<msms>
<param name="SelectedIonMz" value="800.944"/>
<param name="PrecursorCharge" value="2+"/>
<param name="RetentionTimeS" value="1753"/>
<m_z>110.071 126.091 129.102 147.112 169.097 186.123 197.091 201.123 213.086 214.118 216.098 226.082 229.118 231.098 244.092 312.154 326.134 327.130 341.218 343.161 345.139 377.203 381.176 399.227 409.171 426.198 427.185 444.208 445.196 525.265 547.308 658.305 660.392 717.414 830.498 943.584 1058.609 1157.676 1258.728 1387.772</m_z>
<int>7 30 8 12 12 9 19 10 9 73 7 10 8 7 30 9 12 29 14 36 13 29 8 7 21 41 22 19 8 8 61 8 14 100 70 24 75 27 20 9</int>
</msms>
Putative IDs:
#1 VNETVDIIGIK(+42.01)TEK 99%
Modifications: acetylation on K11; Molecular formula: C70H121N17O25; Bonds covered: 11 of 13; Organism: Streptomyces coelicolor; Residues the ladder does not order: V1-N2, T12-E13
Peak annotations: imm. K(ac)-NH3 at 126.091 | y1-H2O at 129.102 | y1 at 147.112 | a2 at 186.123 | b2-NH3 at 197.091 | int TV at 201.123 | int ET-H2O at 213.086 | b2 at 214.118 | int NE-CO at 216.098 | int NE-H2O at 226.082 | int DI at 229.118 | int ET at 231.098 | int NE at 244.092 | b3-NH3 at 326.134 | int NET-H2O at 327.130 | int GIK(+42.01) at 341.218 | b3 at 343.161 | int NET at 345.139 | y3 at 377.203 | int DIIG at 399.227 | b4-H2O at 426.198 | b4-NH3 at 427.185 | b4 at 444.208 | int ETVD at 445.196 | b5-H2O at 525.265 | y4 at 547.308 | b6 at 658.305 | y5 at 660.392 | y6 at 717.414 | y7 at 830.498 | y8 at 943.584 | y9 at 1058.609 | y10 at 1157.676 | y11 at 1258.728 | y12 at 1387.772

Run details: Species sampled: Streptomyces coelicolor. Experimental condition: strain: M145; material: mycelium cells; medium: TSB with 50 mM glucose; time: log phase, 2 days. Proteins were proteolysed with trypsin. The instrument in this experiment was Q Exactive HF-X; ions were fragmented by HCD.